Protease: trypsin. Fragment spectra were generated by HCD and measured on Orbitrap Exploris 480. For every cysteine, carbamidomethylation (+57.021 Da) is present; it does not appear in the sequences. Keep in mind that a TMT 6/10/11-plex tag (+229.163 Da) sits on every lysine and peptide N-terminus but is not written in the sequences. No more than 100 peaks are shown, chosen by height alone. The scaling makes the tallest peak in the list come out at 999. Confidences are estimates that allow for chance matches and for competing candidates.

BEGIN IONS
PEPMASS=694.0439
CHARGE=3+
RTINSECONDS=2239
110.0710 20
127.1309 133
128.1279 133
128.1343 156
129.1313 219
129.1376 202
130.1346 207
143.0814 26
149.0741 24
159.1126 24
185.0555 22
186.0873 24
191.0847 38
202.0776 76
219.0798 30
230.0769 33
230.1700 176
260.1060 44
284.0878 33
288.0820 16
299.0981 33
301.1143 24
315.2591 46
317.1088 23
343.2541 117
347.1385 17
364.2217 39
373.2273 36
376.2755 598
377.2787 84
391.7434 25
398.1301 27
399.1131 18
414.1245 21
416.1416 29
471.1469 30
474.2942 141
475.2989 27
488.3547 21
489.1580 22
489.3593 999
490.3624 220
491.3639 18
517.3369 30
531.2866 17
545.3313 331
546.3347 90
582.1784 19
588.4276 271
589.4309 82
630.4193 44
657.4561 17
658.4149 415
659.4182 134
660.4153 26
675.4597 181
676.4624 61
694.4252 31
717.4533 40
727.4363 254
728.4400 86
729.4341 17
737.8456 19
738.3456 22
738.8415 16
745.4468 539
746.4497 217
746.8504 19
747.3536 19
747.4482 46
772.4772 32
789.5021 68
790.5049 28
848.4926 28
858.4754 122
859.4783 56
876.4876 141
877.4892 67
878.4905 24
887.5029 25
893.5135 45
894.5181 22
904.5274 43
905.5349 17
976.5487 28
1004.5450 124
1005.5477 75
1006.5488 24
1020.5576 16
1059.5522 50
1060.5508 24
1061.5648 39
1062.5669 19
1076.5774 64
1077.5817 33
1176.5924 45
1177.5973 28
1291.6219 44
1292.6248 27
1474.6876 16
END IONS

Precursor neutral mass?
M = (m/z − 1.00728) × 3 = 2079.110 Da.

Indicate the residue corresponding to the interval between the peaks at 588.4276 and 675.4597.
The match is serine (S): gap 87.0321, residue mass 87.0320.

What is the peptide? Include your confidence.
IMALSMQGDDNSVIK
Assignment confidence: 99%

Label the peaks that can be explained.
127.1309 → reporter ion
128.1279 → reporter ion
128.1343 → reporter ion
129.1313 → reporter ion
129.1376 → reporter ion
130.1346 → reporter ion
186.0873 → internal QG
191.0847 → internal SM-CO
219.0798 → internal SM
230.0769 → internal DN
230.1700 → whole tag
260.1060 → internal MQ
288.0820 → internal GDD
299.0981 → internal DNS-H2O
301.1143 → internal QGD
315.2591 → a1
317.1088 → internal DNS
343.2541 → b1
347.1385 → internal SMQ
376.2755 → y1
377.2787 → y1 isotope
416.1416 → internal QGDD
474.2942 → b2
475.2989 → b2 isotope
489.3593 → y2
490.3624 → y2 isotope
491.3639 → y2 2nd isotope
517.3369 → a3
545.3313 → b3
546.3347 → b3 isotope
588.4276 → y3
589.4309 → y3 isotope
630.4193 → a4
658.4149 → b4
659.4182 → b4 isotope
660.4153 → b4 2nd isotope
675.4597 → y4
676.4624 → y4 isotope
717.4533 → a5
727.4363 → b5-H2O
728.4400 → b5-H2O isotope
745.4468 → b5
746.4497 → b5 isotope
747.4482 → b5 2nd isotope
772.4772 → y5-NH3
789.5021 → y5
790.5049 → y5 isotope
848.4926 → a6
858.4754 → b6-H2O
859.4783 → b6-H2O isotope
876.4876 → b6
877.4892 → b6 isotope
878.4905 → b6 2nd isotope
887.5029 → y6-NH3
904.5274 → y6
905.5349 → y6 isotope
976.5487 → a7
1004.5450 → b7
1005.5477 → b7 isotope
1006.5488 → b7 2nd isotope
1059.5522 → y8-NH3
1060.5508 → y8-NH3 isotope
1061.5648 → b8
1062.5669 → b8 isotope
1076.5774 → y8
1077.5817 → y8 isotope
1176.5924 → b9
1177.5973 → b9 isotope
1291.6219 → b10
1292.6248 → b10 isotope
1474.6876 → b12-H2O

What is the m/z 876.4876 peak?
What appears at m/z 876.4876 is b6, namely the first 6 residues (IMALSM), charge 1+.

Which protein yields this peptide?
DNA-binding response regulator (EG352_17910, A0A5R9PLQ9, Chryseobacterium indologenes), residues 81 to 95 (other genes whose proteins hold it: 1).

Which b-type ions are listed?
b1, b2, b3, b4, b5, b6, b7, b8, b9 and b10.